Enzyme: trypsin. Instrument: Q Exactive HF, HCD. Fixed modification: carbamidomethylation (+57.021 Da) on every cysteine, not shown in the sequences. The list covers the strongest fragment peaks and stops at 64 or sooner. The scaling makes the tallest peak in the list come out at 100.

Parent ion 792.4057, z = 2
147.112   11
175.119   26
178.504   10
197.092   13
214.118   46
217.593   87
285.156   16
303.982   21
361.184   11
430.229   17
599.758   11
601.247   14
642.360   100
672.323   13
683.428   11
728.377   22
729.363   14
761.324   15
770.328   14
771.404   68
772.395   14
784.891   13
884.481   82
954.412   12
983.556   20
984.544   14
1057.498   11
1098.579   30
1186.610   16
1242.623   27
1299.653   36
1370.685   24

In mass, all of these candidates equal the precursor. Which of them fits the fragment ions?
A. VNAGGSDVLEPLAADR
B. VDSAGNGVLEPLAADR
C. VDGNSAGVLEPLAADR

Answer: A

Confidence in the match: 99%
Matched peaks:
175.119 → y1
197.092 → b2-17
214.118 → b2
285.156 → b3
361.184 → y3
601.247 → b7
642.360 → y6
771.404 → y7
884.481 → y8
983.556 → y9
1098.579 → y10
1242.623 → y12
1299.653 → y13
1370.685 → y14